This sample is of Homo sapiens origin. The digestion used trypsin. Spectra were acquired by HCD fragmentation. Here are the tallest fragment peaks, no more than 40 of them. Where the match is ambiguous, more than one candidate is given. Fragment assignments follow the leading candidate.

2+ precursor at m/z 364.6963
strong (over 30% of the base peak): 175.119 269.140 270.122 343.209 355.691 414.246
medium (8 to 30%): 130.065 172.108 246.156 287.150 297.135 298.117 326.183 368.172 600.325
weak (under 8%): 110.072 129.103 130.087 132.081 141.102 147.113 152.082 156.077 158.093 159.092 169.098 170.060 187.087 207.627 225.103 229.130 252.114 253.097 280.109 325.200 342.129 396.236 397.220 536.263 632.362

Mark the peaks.
141.10 = int. AP-CO | 158.09 = y1-NH3 | 159.09 = immonium W | 169.10 = int. AP | 175.12 = y1 | 207.63 = y4++ | 229.13 = y2-NH3 | 246.16 = y2 | 287.15 = a2 | 297.14 = b2-H2O | 298.12 = b2-NH3 | 325.20 = y3-H2O | 326.18 = y3-NH3 | 343.21 = y3 | 355.69 = p-H2O++ | 368.17 = b3-H2O | 396.24 = y4-H2O | 397.22 = y4-NH3 | 414.25 = y4 | 536.26 = b5-H2O | 600.33 = y5

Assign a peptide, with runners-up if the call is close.
QWAPAR
Match confidence: very high

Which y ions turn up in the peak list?
y1, y2, y3, y4 and y5.

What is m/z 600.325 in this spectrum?
The ion observed at m/z 600.325 is y5. It represents the last 5 residues (WAPAR), charge 1+.

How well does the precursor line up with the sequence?
Theoretical m/z = 364.6956, thus error = +2.0 ppm.

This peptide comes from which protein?
Transmembrane protein PVRIG (PVRIG, Q6DKI7), residues 99 to 104.